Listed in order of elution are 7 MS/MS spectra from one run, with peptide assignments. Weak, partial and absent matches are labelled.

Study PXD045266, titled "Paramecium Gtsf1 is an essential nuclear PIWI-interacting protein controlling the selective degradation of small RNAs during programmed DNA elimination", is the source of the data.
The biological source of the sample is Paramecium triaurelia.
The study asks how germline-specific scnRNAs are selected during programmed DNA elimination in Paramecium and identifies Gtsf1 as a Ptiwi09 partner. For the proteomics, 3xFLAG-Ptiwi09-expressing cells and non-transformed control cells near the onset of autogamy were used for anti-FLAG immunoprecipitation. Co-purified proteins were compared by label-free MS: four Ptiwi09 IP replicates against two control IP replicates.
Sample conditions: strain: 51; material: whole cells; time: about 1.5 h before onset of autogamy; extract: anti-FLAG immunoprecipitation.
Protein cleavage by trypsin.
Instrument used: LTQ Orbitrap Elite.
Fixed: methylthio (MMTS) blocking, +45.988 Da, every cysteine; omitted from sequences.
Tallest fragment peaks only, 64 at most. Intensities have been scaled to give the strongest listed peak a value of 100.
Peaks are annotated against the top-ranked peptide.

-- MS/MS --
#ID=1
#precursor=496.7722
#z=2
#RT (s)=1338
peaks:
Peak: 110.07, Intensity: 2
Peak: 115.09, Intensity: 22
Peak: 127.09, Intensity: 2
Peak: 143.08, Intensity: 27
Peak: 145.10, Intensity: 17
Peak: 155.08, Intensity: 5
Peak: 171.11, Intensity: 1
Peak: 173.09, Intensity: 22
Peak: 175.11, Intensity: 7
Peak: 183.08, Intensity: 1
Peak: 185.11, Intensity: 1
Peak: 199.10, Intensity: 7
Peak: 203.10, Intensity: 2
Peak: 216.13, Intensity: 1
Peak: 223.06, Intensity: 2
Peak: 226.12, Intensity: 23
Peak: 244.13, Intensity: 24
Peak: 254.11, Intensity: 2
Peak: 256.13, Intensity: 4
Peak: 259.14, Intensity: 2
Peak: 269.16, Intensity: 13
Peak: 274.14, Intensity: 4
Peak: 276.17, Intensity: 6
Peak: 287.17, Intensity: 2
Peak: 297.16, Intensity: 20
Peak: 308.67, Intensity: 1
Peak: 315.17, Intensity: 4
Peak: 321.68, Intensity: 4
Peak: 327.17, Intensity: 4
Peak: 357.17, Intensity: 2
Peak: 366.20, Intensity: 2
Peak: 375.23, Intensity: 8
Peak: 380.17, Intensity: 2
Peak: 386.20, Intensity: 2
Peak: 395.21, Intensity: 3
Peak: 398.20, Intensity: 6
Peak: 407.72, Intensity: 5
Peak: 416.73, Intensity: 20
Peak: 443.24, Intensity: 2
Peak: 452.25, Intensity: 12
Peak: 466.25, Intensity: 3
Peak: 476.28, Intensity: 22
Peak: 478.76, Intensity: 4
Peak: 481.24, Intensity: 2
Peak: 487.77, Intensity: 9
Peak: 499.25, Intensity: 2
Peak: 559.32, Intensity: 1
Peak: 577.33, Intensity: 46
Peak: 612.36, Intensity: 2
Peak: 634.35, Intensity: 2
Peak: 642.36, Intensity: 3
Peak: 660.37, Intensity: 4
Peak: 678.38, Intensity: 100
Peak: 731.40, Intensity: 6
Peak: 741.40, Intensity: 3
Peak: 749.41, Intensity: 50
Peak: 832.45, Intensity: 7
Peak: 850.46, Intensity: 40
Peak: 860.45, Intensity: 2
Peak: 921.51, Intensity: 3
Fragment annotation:
678.38,y6
749.41,y7
577.33,y5
850.46,y8
143.08,b2
244.13,b3
226.12,b3-H2O
115.09,a2
476.28,y4
173.09,internal AT
416.73,y8-H2O 2+
297.16,b4-H2O
145.10,internal AT-CO
452.25,y9-H2O 2+
487.77,precursor-H2O 2+
375.23,y3
832.45,y8-H2O
398.20,b5-H2O
276.17,y2
731.40,y7-H2O
155.08,internal AT-H2O
274.14,internal TAT
315.17,b4
660.37,y6-H2O
256.13,internal TAT-H2O
921.51,y9
366.20,y7-H2O 2+
203.10,internal TT
287.17,a4
499.25,b6-H2O
259.14,y2-NH3
559.32,y5-H2O
216.13,a3
Top hit: AATATTTVTR
Certainty: secure
Modifications: none | Formula: C40H73N13O16 | Backbone bonds with an ion: 8 of 9 | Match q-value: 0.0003

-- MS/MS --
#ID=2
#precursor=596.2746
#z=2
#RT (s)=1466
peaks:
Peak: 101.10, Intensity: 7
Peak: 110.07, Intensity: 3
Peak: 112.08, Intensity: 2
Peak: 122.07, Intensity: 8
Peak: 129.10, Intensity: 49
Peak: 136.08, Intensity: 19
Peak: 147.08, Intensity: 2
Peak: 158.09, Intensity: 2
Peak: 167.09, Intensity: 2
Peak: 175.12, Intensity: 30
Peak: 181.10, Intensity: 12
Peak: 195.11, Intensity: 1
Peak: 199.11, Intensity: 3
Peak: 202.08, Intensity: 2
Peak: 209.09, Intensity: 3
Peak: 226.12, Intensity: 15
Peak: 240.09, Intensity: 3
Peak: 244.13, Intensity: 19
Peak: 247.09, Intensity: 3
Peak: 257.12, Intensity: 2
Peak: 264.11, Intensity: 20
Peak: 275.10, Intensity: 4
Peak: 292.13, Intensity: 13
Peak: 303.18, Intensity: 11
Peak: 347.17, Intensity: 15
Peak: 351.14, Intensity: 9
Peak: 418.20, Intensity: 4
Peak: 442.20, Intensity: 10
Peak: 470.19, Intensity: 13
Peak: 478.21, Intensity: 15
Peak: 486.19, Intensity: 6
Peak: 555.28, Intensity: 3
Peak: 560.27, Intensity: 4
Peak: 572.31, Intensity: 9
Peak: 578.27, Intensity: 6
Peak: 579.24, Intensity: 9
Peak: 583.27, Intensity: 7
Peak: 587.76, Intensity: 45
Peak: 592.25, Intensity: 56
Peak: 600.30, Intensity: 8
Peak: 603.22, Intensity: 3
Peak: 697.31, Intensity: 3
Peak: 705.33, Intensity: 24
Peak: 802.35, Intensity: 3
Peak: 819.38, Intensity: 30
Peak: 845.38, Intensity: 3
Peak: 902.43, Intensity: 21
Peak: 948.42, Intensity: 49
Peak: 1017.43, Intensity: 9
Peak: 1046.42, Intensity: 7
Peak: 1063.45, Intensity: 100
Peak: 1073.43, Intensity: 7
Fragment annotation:
1063.45,y9
592.25,y5
948.42,y8
587.76,precursor-NH3 2+
819.38,y7
175.12,y1
705.33,y6
244.13,b2
226.12,b2-H2O
347.17,y3
478.21,y4
470.19,b4-NH3
1017.43,b9
572.31,a5
600.30,b5
583.27,b5-NH3
1046.42,y9-NH3
802.35,y7-NH3
697.31,b6-NH3
845.38,b7
158.09,y1-NH3
Top hit: KDENINMGDR
Certainty: secure
Modifications: none | Formula: C46H78N16O19S | Backbone bonds with an ion: 8 of 9 | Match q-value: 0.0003

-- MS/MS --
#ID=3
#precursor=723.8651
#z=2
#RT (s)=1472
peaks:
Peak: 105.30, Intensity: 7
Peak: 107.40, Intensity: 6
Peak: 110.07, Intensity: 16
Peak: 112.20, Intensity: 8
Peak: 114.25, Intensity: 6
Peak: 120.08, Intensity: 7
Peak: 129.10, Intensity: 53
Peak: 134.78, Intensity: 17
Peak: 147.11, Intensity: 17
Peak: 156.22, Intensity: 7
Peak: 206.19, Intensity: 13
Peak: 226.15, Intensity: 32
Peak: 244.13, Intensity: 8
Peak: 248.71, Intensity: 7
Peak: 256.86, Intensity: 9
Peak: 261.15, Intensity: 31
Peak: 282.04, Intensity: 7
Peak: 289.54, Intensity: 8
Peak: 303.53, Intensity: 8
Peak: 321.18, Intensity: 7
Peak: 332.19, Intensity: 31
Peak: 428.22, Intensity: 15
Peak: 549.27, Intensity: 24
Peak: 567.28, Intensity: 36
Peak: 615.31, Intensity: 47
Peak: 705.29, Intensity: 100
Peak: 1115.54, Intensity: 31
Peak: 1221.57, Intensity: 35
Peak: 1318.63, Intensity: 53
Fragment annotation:
129.10,y1-H2O
1318.63,y12
615.31,y6
1221.57,y11
226.15,b2
261.15,y2
332.19,y3
1115.54,b10
549.27,b10-H2O 2+
147.11,y1
428.22,b4
244.13,y2-NH3
120.08,immonium F
Top hit: KPSDEFKPADANK
Certainty: secure
Modifications: none | Formula: C63H99N17O22 | Backbone bonds with an ion: 7 of 12 | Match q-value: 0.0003

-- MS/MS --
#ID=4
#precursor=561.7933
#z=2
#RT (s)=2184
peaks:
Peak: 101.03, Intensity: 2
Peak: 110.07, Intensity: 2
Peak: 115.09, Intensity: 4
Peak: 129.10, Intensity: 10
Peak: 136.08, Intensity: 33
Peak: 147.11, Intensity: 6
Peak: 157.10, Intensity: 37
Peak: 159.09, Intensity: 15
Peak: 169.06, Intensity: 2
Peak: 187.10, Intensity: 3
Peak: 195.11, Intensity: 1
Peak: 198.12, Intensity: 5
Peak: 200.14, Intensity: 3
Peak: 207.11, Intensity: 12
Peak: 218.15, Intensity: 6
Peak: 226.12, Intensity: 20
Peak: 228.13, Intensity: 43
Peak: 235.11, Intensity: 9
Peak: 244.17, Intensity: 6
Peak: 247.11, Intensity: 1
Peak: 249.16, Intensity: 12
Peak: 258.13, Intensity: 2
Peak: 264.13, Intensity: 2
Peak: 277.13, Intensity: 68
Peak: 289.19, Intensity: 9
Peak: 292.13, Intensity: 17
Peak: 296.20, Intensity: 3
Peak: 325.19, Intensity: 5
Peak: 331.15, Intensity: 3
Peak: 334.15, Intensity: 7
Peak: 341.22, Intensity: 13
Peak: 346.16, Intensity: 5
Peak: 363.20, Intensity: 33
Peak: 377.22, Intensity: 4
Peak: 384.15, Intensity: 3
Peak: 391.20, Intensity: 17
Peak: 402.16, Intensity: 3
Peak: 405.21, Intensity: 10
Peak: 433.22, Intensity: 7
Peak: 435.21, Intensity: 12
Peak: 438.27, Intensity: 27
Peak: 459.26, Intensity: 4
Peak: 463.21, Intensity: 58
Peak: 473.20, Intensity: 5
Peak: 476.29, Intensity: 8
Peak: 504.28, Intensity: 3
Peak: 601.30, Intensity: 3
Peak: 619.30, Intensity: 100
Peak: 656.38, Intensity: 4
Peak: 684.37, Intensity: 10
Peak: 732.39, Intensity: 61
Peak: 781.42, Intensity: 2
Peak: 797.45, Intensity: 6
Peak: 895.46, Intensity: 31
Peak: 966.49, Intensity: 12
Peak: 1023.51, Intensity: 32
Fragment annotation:
619.30,y7
732.39,y8
228.13,b3
157.10,b2
363.20,a4
136.08,immonium Y
1023.51,y11
895.46,y9
292.13,internal GAY
391.20,b4
207.11,internal AY-CO
966.49,y10
405.21,internal GAYI
289.19,y3
235.11,internal AY
476.29,a5
218.15,y2
147.11,y1
200.14,a3
601.30,y7-H2O
504.28,b5
Top hit: VGAYIGSADAAK
Certainty: secure
Modifications: none | Formula: C49H79N13O17 | Backbone bonds with an ion: 8 of 11 | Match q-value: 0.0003

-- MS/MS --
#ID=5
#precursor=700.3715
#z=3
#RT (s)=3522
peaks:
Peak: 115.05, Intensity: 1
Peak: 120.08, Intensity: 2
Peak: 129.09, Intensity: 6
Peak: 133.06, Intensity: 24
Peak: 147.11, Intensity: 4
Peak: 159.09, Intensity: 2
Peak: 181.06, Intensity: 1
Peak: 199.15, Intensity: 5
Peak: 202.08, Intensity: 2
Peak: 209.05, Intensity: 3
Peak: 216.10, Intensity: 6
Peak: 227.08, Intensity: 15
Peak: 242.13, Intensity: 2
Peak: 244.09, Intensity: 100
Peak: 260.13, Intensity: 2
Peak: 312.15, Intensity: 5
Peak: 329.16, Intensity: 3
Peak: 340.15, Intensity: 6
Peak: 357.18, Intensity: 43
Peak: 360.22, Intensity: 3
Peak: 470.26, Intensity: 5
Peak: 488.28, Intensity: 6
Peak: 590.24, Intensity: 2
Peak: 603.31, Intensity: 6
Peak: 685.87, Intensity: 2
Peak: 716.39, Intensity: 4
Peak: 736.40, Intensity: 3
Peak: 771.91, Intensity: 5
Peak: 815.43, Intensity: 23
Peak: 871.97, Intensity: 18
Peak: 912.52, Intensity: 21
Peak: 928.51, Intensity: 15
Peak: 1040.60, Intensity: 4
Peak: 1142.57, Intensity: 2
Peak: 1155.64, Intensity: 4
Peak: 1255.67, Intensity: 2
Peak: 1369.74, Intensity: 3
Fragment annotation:
244.09,b2
357.18,b3
815.43,y15 2+
912.52,y8
871.97,y16 2+
928.51,y17 2+
488.28,y4
340.15,b3-NH3
216.10,a2
603.31,y5
470.26,b4
771.91,y14 2+
1040.60,y9
1155.64,y10
716.39,y6
147.11,y1
736.40,y13 2+
360.22,y3
685.87,y12 2+
260.13,internal SAT
Top hit: DQLLSATSQDKPVIDQNVK
Certainty: secure
Modifications: none | Formula: C89H151N25O33 | Backbone bonds with an ion: 14 of 18 | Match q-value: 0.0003

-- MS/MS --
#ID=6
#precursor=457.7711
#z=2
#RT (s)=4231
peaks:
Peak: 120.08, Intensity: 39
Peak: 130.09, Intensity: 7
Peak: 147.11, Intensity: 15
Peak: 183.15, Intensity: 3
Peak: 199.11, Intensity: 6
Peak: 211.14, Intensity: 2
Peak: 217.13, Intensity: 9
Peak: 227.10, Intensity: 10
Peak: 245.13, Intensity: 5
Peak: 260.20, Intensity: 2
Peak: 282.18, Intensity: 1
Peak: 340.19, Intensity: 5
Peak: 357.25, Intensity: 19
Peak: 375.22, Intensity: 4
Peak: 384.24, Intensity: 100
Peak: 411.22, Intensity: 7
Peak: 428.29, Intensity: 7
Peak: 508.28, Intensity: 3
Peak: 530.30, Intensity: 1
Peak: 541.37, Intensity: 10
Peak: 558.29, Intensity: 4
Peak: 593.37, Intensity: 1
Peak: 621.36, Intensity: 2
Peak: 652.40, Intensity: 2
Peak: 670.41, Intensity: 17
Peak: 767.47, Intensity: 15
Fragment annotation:
384.24,y7 2+
120.08,immonium F
357.25,y3
670.41,y6
767.47,y7
147.11,y1
541.37,y5
227.10,internal PE
217.13,a2
411.22,internal PELA
130.09,y1-NH3
428.29,y4
199.11,internal PE-CO
245.13,b2
340.19,internal PEL
558.29,b5
508.28,internal PELAP
183.15,internal PI-CO
621.36,internal PELAPI
652.40,y6-H2O
211.14,internal PI
260.20,y2
282.18,internal LAP
530.30,a5
Top hit: FPELAPIK
Certainty: secure
Modifications: none | Formula: C45H71N9O11 | Backbone bonds with an ion: 7 of 7 | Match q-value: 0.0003

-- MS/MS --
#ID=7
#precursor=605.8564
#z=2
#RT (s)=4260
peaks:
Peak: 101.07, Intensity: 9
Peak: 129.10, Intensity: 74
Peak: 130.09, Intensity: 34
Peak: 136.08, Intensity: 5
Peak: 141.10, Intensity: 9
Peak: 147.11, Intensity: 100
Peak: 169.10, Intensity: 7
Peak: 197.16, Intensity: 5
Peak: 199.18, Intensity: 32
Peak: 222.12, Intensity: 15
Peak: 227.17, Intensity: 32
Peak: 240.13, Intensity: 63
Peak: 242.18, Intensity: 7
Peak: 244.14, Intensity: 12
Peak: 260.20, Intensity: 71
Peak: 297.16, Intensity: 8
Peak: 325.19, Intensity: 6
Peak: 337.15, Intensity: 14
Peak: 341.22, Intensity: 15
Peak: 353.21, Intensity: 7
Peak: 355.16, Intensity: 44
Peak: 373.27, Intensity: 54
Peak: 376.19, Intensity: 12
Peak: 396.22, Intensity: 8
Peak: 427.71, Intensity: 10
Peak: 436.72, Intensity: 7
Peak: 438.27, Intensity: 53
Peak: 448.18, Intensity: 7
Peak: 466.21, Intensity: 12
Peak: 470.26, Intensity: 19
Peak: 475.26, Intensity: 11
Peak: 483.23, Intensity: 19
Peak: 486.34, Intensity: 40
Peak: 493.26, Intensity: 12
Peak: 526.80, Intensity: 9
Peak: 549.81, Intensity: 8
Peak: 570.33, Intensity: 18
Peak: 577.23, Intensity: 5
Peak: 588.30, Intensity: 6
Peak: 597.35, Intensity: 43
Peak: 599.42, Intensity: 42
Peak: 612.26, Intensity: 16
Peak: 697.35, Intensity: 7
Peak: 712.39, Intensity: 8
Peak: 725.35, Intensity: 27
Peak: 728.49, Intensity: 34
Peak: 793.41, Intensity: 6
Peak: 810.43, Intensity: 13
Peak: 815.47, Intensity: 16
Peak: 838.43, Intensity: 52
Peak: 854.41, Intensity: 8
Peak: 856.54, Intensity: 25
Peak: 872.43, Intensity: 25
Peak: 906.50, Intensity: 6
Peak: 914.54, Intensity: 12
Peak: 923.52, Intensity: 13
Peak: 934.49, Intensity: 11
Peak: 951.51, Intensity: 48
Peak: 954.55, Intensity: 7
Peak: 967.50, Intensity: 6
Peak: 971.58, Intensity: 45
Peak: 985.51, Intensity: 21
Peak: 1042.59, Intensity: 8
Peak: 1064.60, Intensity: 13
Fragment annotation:
147.11,y1
129.10,y1-H2O
260.20,y2
240.13,b2
838.43,b7
951.51,b8
971.58,y8
355.16,b3
597.35,precursor-NH3 2+
130.09,y1-NH3
728.49,y6
725.35,b6
483.23,b4
612.26,b5
222.12,b2-H2O
337.15,b3-H2O
1064.60,b9
923.52,a8
810.43,a7
934.49,b8-NH3
954.55,y8-NH3
697.35,a6
Top hit: (-17.03)-QKDQELLLIK
Certainty: uncertain
Also possible: (-17.03)-QKDQELLLLK (uncertain)
These differ only by I and L, which have the same mass.